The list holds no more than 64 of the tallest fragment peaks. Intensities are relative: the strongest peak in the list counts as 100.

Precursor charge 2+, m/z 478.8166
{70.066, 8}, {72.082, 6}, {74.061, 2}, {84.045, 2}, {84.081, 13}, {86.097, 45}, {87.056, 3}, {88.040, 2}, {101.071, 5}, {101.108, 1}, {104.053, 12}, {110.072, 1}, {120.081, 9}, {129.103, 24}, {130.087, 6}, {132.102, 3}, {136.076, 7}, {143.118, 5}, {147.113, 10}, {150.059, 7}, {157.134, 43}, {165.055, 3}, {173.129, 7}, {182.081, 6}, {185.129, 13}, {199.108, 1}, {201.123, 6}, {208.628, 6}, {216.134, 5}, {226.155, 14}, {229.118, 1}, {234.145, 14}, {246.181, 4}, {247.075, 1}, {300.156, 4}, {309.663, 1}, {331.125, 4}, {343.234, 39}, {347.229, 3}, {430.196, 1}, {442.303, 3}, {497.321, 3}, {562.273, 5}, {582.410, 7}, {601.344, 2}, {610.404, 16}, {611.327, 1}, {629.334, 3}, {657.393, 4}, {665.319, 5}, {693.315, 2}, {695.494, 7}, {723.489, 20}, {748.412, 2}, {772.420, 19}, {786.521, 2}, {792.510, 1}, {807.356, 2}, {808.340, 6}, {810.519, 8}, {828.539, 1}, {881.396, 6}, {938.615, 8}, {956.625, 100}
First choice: GLARVILSK 0.90; alternatively VRLQLLSK 0.05
The fragments do not clearly separate these candidates.
Precursor mass error: +0.8 ppm; Matched intensity: 52%; From protein: Rapamycin-insensitive companion of mTOR (RICTOR, Q6R327); Measured neutral mass: 955.619 Da
Annotated peaks (best match):
147.113 y1
234.145 y2
347.229 y3
786.521 y7
497.321 b5
610.404 b6
723.489 b7
810.519 b8
129.103 y1-H2O
130.087 y1-NH3
216.134 y2-H2O
442.303 y4-H2O
792.510 b8-H2O
143.118 a2
582.410 a6
695.494 a7
956.625 precursor
72.082 imm V
84.081 imm K-NH3
86.097 imm L/I
101.108 imm K

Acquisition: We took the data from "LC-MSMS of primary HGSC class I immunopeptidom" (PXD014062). In terms of species, the sample is from Homo sapiens. Sample details: material: ovarian tumor tissue; clinical group: high-grade serous ovarian carcinoma; extract: MHC class I immunoprecipitated peptides (W6/32). Undigested sample; no protease applied. Instrument of acquisition: Q Exactive HF.